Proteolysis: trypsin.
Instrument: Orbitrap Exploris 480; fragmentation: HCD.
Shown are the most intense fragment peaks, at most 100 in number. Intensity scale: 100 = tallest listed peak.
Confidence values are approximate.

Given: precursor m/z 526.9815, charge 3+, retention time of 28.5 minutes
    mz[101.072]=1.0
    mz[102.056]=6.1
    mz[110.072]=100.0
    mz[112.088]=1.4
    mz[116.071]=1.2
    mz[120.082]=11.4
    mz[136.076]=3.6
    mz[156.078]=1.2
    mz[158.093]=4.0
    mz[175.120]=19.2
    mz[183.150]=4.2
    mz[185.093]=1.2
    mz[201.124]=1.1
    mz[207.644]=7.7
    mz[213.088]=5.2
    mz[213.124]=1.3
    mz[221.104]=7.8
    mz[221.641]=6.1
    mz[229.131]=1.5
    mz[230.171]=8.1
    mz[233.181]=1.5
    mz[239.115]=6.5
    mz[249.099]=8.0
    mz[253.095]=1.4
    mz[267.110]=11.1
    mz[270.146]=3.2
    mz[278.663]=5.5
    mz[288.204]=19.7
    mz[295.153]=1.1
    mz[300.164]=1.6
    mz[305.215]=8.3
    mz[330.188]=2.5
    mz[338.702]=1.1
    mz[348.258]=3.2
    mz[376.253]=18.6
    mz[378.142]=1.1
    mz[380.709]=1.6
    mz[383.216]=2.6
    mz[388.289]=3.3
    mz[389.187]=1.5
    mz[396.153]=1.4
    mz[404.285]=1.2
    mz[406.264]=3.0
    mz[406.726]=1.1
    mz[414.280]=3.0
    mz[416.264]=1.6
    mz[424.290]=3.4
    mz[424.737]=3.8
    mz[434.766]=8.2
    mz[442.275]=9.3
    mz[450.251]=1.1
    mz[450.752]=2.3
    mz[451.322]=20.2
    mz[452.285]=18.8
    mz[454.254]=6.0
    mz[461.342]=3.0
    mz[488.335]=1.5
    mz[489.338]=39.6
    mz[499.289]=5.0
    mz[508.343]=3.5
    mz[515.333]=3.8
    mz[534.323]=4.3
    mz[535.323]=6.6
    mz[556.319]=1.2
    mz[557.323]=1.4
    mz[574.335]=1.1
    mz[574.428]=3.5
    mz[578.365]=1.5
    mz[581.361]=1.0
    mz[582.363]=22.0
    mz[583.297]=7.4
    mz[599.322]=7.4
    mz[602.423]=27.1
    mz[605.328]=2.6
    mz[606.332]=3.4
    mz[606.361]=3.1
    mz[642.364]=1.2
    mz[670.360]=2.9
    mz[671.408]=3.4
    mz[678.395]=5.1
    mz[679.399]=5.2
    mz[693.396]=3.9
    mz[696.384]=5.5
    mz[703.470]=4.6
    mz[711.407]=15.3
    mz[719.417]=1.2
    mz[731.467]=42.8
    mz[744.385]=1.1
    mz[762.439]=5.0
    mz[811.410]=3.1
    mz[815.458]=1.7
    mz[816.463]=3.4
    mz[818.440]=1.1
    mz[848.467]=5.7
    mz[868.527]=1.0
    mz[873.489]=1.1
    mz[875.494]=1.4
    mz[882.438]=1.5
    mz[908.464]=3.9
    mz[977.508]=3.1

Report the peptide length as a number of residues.
8 residues long.

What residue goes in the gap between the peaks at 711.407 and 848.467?
The gap amounts to 137.060; the matching residue is histidine (H) at residue mass 137.059.

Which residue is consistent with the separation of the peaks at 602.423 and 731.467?
Measured gap 129.044 versus residue mass 129.043: a match to glutamate (E).

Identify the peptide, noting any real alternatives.
[TMTpro]-ALIEHEMK[TMTpro] (confident, 99%)

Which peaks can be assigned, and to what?
110.072 is imm(H), 731.467 is b4, 489.338 is b2, 602.423 is b3, 582.363 is y2, 451.322 is y1, 376.253 is b1, 711.407 is y3, 267.110 is int EH, 305.215 is intact tag, 434.766 is b5^2, 249.099 is int EH-H2O, 239.115 is int EH-CO, 102.056 is imm(E), 848.467 is y4, 499.289 is b6^2, 703.470 is a4, 693.396 is y3-H2O, 424.737 is y4^2, 574.428 is a3, 348.258 is a1, 977.508 is y5, 461.342 is a2, 396.153 is int EHE, 378.142 is int EHE-H2O, 868.527 is b5

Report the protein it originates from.
Acyl-protein thioesterase 2 (Lypla2, Q9WTL7), residues 101 to 108.

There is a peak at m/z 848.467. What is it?
m/z 848.467 is y4: the last 4 residues (HEMK), charge 1+.

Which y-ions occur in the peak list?
y1, y2, y3, y4 and y5.

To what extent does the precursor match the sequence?
theoretical_mz=526.9772; error=+8.2 ppm.